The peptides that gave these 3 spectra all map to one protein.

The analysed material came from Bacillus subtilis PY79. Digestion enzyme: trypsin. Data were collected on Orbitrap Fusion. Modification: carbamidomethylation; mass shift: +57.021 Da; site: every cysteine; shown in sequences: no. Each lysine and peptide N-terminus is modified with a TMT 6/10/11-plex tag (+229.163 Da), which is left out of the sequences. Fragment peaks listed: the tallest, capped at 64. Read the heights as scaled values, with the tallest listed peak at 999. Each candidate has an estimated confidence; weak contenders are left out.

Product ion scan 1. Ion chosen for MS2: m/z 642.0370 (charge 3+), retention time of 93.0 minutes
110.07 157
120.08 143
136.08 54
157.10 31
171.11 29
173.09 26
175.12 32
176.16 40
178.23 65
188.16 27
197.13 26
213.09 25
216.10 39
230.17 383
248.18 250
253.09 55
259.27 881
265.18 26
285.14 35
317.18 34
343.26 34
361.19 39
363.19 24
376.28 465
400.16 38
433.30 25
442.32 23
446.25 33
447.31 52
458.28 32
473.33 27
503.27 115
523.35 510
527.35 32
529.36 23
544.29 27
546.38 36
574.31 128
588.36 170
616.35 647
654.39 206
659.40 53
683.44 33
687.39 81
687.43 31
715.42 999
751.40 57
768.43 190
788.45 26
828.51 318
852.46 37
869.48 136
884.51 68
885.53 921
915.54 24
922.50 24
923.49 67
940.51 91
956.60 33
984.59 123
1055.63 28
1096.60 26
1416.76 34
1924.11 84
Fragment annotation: 376.28: y1, 523.35: y2, 654.39: y3, 768.43: y4, 869.48: y5, 940.51: y6, 1096.60: y8, 446.25: b2, 503.27: b3, 616.35: b4, 715.42: b5, 828.51: b6, 885.53: b7, 984.59: b8, 1055.63: b9, 751.40: y4-NH3, 852.46: y5-NH3, 922.50: y6-H2O, 923.49: y6-NH3, 588.36: a4, 687.43: a5, 956.60: a8, 1924.11: parent, 157.10: internal GV, 171.11: internal GL, 173.09: internal AT, 216.10: internal TN, 120.08: F immonium, 230.17: whole tag
Proposed sequence: SEGLVLGVATNMFK - 99%

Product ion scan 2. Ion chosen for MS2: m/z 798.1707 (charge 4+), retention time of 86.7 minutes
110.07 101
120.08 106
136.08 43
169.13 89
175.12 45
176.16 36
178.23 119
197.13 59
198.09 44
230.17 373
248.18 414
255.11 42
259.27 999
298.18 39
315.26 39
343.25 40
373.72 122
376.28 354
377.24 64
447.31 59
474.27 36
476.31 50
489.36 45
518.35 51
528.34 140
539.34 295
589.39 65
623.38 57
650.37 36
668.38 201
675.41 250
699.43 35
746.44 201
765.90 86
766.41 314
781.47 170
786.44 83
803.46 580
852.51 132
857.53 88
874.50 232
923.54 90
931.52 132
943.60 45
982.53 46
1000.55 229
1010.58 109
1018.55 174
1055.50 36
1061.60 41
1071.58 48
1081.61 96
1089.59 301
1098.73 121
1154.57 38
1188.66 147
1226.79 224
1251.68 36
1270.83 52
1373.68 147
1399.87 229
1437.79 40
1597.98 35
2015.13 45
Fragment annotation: 376.28: y1, 539.34: y2, 668.38: y3, 781.47: y4, 852.51: y5, 923.54: y6, 1010.58: y7, 1081.61: y8, 343.25: b1, 528.34: b3, 675.41: b4, 746.44: b5, 803.46: b6, 874.50: b7, 931.52: b8, 1018.55: b9, 1089.59: b10, 1188.66: b11, 650.37: y3-H2O, 1251.68: y10-CH4SO, 786.44: b6-NH3, 1000.55: b9-H2O, 1071.58: b10-H2O, 315.26: a1, 1061.60: a10, 169.13: internal VP-CO, 197.13: internal VP, 298.18: internal PVT, 120.08: F immonium, 136.08: Y immonium, 230.17: whole tag
Proposed sequence: IGQFAGAGSAVPVTGFANSM[Oxidation]ASAALEYK - 99%

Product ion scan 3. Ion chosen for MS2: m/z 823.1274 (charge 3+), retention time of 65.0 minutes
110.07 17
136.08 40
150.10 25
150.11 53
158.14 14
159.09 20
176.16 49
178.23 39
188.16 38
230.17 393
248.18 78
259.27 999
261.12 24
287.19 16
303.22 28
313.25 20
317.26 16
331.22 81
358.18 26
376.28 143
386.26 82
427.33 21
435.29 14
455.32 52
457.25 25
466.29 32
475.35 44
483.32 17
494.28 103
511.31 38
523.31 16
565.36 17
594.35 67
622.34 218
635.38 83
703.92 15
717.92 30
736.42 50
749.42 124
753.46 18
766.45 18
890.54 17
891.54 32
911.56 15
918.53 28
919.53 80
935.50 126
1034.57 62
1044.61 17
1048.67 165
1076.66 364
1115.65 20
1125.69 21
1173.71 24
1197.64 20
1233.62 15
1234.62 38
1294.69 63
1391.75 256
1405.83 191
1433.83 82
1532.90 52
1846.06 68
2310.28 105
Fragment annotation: 376.28: y1, 475.35: y2, 635.38: y3, 749.42: y4, 935.50: y5, 1034.57: y6, 1197.64: y7, 1294.69: y8, 1391.75: y9, 1846.06: y11, 331.22: b1, 494.28: b2, 622.34: b3, 1076.66: b5, 1173.71: b6, 1433.83: b8, 1532.90: b9, 303.22: a1, 466.29: a2, 594.35: a3, 1048.67: a5, 1405.83: a8, 261.12: internal PY, 358.18: internal PPY, 427.33: internal PK-CO, 455.32: internal PK, 457.25: internal PPYV, 911.56: internal PKPPYV, 136.08: Y immonium, 159.09: W immonium, 230.17: whole tag
Proposed sequence: TYQPKPPYVWNCVK - 99%

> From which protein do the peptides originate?
Stage V sporulation protein AC (spoVAC, P40868).

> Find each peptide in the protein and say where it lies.
TYQPKPPYVWNCVK (14-27), IGQFAGAGSAVPVTGFANSMASAALEYK (81-108), SEGLVLGVATNMFK (109-122).

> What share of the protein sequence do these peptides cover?
In residues: 56 of 150, or 37%.